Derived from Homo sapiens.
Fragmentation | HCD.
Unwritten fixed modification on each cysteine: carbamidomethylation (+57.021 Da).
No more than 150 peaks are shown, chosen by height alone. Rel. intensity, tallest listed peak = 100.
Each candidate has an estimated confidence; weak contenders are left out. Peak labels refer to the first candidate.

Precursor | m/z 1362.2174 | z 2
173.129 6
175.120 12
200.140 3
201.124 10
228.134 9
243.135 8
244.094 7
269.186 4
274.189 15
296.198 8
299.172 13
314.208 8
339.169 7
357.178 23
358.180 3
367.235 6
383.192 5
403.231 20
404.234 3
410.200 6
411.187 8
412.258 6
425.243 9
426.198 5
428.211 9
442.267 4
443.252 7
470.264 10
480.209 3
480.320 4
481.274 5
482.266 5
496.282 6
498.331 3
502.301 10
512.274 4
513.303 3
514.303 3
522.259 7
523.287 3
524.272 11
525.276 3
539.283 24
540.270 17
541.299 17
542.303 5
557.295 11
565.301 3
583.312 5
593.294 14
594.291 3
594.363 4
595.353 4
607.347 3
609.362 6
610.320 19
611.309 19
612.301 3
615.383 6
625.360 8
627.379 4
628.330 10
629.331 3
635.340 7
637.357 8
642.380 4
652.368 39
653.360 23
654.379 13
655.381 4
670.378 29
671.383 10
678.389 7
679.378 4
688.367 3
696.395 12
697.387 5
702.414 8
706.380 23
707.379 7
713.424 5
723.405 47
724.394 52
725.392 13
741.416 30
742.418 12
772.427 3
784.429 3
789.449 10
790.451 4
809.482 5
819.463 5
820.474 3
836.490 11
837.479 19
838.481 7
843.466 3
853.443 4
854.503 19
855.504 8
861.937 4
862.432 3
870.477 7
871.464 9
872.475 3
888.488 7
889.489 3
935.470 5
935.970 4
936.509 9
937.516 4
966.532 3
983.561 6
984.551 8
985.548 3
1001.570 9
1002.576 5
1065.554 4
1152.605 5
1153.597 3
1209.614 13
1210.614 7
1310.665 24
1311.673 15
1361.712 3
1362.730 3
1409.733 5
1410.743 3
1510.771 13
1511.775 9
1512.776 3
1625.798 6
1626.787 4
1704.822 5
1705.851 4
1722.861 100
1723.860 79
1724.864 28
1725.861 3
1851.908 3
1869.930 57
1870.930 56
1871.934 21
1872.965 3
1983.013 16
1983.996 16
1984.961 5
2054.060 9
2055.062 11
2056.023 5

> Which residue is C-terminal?
R (arginine).

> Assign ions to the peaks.
175.120 = y1 | 274.189 = y2 | 403.231 = y3 | 502.301 = y4 | 615.383 = y5 | 702.414 = y6 | 789.449 = y7 | 936.509 = y8 | 1065.554 = y9 | 1209.614 = y11 | 1310.665 = y12 | 1409.733 = y13 | 1510.771 = y14 | 1625.798 = y15 | 1722.861 = y16 | 861.937 = y16 2+ | 1869.930 = y17 | 935.470 = y17 2+ | 1983.013 = y18 | 2054.060 = y19 | 201.124 = b2 | 314.208 = b3 | 443.252 = b4 | 557.295 = b5 | 670.378 = b6 | 741.416 = b7 | 854.503 = b8 | 1001.570 = b9 | 772.427 = y7-NH3 | 1851.908 = y17-H2O | 296.198 = b3-H2O | 425.243 = b4-H2O | 539.283 = b5-H2O | 540.270 = b5-NH3 | 652.368 = b6-H2O | 723.405 = b7-H2O | 724.394 = b7-NH3 | 836.490 = b8-H2O | 837.479 = b8-NH3 | 983.561 = b9-H2O | 984.551 = b9-NH3 | 173.129 = a2 | 642.380 = a6 | 713.424 = a7 | 200.140 = int. NL-CO | 228.134 = int. NL | 243.135 = int. IE | 244.094 = int. EN | 299.172 = int. NLA | 339.169 = int. IEN-H2O | 357.178 = int. IEN | 412.258 = int. NLAI | 470.264 = int. IIEN | 358.180 = int. IEN isotope | 404.234 = y3 isotope | 671.383 = b6 isotope | 725.392 = b7-NH3 isotope | 742.418 = b7 isotope | 790.451 = y7 isotope | 838.481 = b8-NH3 isotope | 855.504 = b8 isotope | 862.432 = y16 2+ isotope | 935.970 = y17 2+ isotope | 937.516 = y8 isotope | 985.548 = b9-NH3 isotope | 1002.576 = b9 isotope | 1210.614 = y11 isotope | 1311.673 = y12 isotope | 1410.743 = y13 isotope | 1511.775 = y14 isotope | 1512.776 = y14 2nd isotope | 1723.860 = y16 isotope | 1724.864 = y16 2nd isotope | 1725.861 = y16 3rd isotope | 1870.930 = y17 isotope | 1871.934 = y17 2nd isotope | 2055.062 = y19 isotope

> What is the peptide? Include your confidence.
SIIENLAIFPDTVTGSEFSSLVEVR
Confidence in the match: confident
Next best: none

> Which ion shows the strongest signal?
The ion at m/z 1722.861 is y16, corresponding to the last 16 residues (PDTVTGSEFSSLVEVR), charge 1+.

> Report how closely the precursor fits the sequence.
The expected m/z is 1362.2105, making the error +5.0 ppm.